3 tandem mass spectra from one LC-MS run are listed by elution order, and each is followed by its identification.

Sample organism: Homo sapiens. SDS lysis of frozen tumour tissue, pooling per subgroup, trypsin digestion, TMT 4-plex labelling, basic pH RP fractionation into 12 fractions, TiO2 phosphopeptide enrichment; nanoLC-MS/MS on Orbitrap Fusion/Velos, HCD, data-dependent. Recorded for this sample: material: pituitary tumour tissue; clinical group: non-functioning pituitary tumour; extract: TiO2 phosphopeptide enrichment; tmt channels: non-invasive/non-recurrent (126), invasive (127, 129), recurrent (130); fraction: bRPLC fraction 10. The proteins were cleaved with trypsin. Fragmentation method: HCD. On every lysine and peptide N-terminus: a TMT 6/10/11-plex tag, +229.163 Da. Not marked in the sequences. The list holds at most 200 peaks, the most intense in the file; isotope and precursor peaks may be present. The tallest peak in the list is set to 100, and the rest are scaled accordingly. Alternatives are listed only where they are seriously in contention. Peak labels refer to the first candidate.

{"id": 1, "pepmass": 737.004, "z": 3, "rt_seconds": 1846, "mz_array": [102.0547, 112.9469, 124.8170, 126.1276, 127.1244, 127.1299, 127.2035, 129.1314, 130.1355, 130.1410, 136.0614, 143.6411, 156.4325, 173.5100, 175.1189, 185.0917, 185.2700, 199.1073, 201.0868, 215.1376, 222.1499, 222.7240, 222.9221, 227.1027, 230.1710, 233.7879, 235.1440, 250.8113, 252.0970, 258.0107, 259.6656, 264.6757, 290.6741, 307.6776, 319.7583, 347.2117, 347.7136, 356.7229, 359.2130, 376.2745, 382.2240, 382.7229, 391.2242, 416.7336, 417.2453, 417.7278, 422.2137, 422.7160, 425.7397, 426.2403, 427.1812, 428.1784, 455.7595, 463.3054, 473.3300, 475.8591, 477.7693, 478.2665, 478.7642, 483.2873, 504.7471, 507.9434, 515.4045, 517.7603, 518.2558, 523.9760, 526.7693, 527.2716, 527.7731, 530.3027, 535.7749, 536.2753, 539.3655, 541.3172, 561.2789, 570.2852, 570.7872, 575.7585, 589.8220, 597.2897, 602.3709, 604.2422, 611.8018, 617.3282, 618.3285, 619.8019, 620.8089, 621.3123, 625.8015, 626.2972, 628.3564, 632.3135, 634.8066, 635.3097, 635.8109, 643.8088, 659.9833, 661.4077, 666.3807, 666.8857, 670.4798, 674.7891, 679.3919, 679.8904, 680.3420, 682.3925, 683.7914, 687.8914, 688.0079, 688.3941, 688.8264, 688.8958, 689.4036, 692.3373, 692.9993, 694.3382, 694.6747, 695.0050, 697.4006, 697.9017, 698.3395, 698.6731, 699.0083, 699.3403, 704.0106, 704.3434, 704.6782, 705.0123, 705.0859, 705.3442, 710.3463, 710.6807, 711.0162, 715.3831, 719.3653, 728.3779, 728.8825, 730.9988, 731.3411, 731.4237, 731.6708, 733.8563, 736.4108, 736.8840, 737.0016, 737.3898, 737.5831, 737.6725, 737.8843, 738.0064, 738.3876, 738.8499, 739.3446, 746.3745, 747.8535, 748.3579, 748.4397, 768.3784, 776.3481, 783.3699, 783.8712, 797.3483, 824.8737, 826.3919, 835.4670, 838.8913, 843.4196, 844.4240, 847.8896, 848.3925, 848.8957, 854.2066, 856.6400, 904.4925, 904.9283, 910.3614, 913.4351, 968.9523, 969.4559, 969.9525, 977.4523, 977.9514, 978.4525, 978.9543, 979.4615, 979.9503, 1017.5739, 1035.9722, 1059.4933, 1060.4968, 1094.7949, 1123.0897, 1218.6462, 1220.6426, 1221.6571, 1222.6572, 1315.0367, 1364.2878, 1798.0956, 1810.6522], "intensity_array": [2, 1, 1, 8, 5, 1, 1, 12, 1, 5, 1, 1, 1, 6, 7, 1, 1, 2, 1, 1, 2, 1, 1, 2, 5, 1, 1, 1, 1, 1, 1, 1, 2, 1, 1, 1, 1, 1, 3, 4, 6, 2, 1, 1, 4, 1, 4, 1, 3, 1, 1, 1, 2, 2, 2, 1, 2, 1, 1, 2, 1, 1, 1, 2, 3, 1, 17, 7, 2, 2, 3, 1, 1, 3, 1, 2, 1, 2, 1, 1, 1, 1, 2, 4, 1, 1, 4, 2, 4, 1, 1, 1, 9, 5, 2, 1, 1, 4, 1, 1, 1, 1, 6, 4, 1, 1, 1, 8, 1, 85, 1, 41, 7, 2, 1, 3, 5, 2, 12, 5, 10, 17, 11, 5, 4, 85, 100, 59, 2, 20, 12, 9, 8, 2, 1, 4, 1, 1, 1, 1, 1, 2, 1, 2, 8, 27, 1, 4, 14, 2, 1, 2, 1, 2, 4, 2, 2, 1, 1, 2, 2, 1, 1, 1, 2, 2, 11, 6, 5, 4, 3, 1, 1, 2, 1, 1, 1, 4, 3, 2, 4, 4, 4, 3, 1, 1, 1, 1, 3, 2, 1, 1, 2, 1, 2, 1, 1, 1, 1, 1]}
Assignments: y1 +R 175.1189, y3 +LE 417.2453, y5 +AE 617.3282, y6 +E 746.3745, y7 +P 843.4196, y7^2 422.2137, y9 +SE 1059.4933, b2^2 +GR 222.1499, b5^2 +GPP 347.7136, b9^2 575.7585, b11^2 +SE 683.7914, y7-NH3 826.3919, b3-NH3 483.2873, b4-NH3^2 290.6741, b6-H3PO4^2 382.2240, b7-H3PO4^2 425.7397, b9-H3PO4^2 526.7693, b10-H3PO4^2 570.2852, b11-H3PO4^2 634.8066, b13-H3PO4^2 747.8535, b14-H3PO4^2 783.3699, b15-H3PO4^2 847.8896, b17-H3PO4^2 968.9523, parent-H3PO4^3 704.3434, parent-H2O^3 730.9988, parent^3 737.0016, int. EPEA 427.1812, imm E 102.0547, tag ion 230.1710, reporter 126.1276, reporter 127.1244, reporter 127.1299, reporter 129.1314, reporter 130.1355, reporter 130.1410, b6-H3PO4^2 iso1 382.7229, y7^2 iso1 422.7160, b7-H3PO4^2 iso1 426.2403, b9-H3PO4^2 iso1 527.2716, b9-H3PO4^2 iso2 527.7731, b10-H3PO4^2 iso1 570.7872, y5 iso1 618.3285, b11-H3PO4^2 iso1 635.3097, b11-H3PO4^2 iso2 635.8109, parent-H3PO4^3 iso1 704.6782, parent-H3PO4^3 iso2 705.0123, parent-H3PO4^3 iso3 705.3442, b13-H3PO4^2 iso1 748.3579, b14-H3PO4^2 iso1 783.8712, y7 iso1 844.4240, b15-H3PO4^2 iso1 848.3925, b15-H3PO4^2 iso2 848.8957, b17-H3PO4^2 iso1 969.4559, b17-H3PO4^2 iso2 969.9525, y9 iso1 1060.4968
Best match: GRGPPS[Phospho]SSDSEPEAELER 90% or GRGPPSS[Phospho]SDSEPEAELER 5%
These differ only in where the modification sits.
Chemical formula: C84[13C]4H143N25[15N]O38P | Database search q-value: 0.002 | Order not shown by the fragments: G1-R2, G3-P5, S6-D9, S10-E11, A14-E15, L16-E17

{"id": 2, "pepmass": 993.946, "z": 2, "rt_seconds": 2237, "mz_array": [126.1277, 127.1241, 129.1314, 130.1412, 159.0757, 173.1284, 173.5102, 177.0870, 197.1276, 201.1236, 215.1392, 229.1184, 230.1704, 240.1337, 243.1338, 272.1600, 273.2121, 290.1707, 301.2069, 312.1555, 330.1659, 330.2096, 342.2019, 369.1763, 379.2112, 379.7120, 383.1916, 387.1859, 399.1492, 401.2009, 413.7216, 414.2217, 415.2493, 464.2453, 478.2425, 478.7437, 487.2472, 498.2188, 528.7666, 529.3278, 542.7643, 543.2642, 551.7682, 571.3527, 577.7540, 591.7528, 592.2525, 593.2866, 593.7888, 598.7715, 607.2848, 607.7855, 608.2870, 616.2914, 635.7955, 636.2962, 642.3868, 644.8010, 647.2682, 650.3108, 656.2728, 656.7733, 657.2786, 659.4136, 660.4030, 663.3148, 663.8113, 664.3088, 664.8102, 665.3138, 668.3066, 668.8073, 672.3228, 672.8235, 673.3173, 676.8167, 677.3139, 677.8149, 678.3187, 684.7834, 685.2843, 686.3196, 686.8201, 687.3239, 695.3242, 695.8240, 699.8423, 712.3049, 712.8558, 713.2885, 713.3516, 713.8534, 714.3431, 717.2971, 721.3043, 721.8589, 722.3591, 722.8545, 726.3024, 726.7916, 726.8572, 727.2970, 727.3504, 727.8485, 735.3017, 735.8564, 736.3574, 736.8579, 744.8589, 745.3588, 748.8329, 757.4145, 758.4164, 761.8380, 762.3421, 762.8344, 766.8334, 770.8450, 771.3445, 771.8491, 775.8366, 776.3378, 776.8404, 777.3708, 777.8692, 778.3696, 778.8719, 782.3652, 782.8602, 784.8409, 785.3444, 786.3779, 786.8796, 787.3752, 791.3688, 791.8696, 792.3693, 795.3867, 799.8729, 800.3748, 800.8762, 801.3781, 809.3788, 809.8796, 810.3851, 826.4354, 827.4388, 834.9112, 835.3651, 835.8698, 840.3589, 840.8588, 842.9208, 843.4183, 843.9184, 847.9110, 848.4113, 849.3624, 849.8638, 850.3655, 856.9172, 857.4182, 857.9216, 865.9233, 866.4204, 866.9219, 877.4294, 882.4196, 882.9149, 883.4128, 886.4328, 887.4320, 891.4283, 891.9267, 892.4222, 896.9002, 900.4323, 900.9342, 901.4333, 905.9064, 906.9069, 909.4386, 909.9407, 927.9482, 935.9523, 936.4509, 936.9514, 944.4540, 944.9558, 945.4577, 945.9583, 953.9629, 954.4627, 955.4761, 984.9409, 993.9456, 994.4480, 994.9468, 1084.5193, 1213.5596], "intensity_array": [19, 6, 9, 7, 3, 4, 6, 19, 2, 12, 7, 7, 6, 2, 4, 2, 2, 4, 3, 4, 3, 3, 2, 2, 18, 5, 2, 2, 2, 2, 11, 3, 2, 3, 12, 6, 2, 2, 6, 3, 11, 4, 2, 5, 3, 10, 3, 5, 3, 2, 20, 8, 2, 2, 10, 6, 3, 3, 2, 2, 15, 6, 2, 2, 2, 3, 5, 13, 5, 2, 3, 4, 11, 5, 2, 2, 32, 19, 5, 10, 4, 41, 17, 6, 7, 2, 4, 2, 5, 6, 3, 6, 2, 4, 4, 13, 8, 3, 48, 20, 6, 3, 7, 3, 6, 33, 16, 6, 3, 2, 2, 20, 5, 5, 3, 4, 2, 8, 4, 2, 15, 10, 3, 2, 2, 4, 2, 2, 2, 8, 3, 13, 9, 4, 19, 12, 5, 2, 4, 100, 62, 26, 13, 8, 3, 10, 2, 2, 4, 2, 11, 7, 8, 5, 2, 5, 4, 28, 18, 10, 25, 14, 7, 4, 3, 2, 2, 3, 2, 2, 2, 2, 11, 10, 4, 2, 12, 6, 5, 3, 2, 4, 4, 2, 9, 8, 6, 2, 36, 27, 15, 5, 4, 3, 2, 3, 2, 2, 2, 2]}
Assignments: y2 +SA 177.0870, y3 +L 290.1707, b1 +A 301.2069, b2 +N 415.2493, b3 +R 571.3527, b4 +A 642.3868, b5 +D 757.4145, b8^2 +S[Phospho]EE 591.7528, b9^2 +E 656.2728, b10^2 +G 684.7834, b11^2 +T 735.3017, b12^2 +V 784.8409, b13^2 +E 849.3624, b14^2 +L 905.9064, y2-H2O 159.0757, y3-H2O 272.1600, y4-H2O 401.2009, b6-H3PO4 826.4354, b8-H3PO4 1084.5193, b8-H3PO4^2 542.7643, b9-H3PO4 1213.5596, b9-H3PO4^2 607.2848, b9-H2O^2 647.2682, b10-H3PO4^2 635.7955, b11-H3PO4^2 686.3196, b11-H2O^2 726.3024, b11-NH3^2 726.7916, b12-H3PO4^2 735.8564, b12-H2O^2 775.8366, b13-H3PO4^2 800.3748, b13-H2O^2 840.3589, b14-H3PO4^2 856.9172, b14-H2O^2 896.9002, b15-H3PO4^2 900.4323, a1 273.2121, parent-H3PO4^2 944.9558, parent-H2O^2 984.9409, parent^2 993.9456, int. TV-CO 173.1284, int. TV 201.1236, int. EL-CO 215.1392, int. VE 229.1184, int. EL 243.1338, int. TVE-H2O 312.1555, int. TVE 330.1659, int. VEL 342.2019, int. EGTV 387.1859, tag ion 230.1704, reporter 126.1277, reporter 127.1241, reporter 129.1314, reporter 130.1412, b8-H3PO4^2 iso1 543.2642, b8^2 iso1 592.2525, b9-H3PO4^2 iso1 607.7855, b9-H3PO4^2 iso2 608.2870, b10-H3PO4^2 iso1 636.2962, b9^2 iso1 656.7733, b9^2 iso2 657.2786, b10^2 iso1 685.2843, b11-H3PO4^2 iso1 686.8201, b11-H3PO4^2 iso2 687.3239, b11-NH3^2 iso1 727.2970, b12-H3PO4^2 iso1 736.3574, b12-H3PO4^2 iso2 736.8579, b5 iso1 758.4164, b12-H2O^2 iso1 776.3378, b12-H2O^2 iso2 776.8404, b12^2 iso1 785.3444, b13-H3PO4^2 iso1 800.8762, b13-H3PO4^2 iso2 801.3781, b6-H3PO4 iso1 827.4388, b13-H2O^2 iso1 840.8588, b13^2 iso1 849.8638, b13^2 iso2 850.3655, b14-H3PO4^2 iso1 857.4182, b14-H3PO4^2 iso2 857.9216, b15-H3PO4^2 iso1 900.9342, b15-H3PO4^2 iso2 901.4333, parent-H3PO4^2 iso1 945.4577, parent-H3PO4^2 iso2 945.9583, parent^2 iso1 994.4480, parent^2 iso2 994.9468
Best match: ANRADS[Phospho]EEEGTVELSA 99%
Chemical formula: C74[13C]4H129N21[15N]O36P | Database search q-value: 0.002 | Order not shown by the fragments: S6-E8, S15-A16

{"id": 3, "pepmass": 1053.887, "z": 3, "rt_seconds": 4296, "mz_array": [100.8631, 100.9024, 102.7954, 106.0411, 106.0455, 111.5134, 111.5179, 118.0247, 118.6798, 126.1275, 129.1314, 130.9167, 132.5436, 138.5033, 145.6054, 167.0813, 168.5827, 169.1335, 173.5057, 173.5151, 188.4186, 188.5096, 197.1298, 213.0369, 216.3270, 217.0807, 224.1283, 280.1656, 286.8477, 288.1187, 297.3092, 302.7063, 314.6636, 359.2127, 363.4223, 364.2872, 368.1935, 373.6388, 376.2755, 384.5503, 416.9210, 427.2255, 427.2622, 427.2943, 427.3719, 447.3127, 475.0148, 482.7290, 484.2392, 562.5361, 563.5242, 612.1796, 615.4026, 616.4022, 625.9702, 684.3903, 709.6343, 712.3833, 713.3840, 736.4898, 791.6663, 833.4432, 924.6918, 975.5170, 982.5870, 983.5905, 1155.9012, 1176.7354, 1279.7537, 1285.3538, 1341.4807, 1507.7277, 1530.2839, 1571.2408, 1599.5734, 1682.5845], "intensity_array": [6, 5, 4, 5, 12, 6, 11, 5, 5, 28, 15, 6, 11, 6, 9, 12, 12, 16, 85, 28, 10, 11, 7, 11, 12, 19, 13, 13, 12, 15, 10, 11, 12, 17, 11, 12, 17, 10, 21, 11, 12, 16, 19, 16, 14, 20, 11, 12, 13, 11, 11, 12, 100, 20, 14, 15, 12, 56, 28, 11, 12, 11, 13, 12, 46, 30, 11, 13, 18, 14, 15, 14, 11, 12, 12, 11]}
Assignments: y1 +K 376.2755, y2 +A 447.3127, y4 +PA 615.4026, y8 982.5870, y11 +PSL 1279.7537, b1 +E 359.2127, b4 +PQQ 712.3833, b7-H3PO4 975.5170, a4 684.3903, int. SEA 288.1187, int. PAAQ 368.1935, int. PVSEA 484.2392, reporter 126.1275, reporter 129.1314, y4 iso1 616.4022, b4 iso1 713.3840, y8 iso1 983.5905
Best match: EPQQPPS[Phospho]PGGLPVSEAPSLPAAQPAAK 85% or anything else 15%
Chemical formula: C132[13C]8H226N33[15N]2O45P | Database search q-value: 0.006 | Order not shown by the fragments: P2-Q4, P5-A16, P17-L19, P20-Q23, P24-A25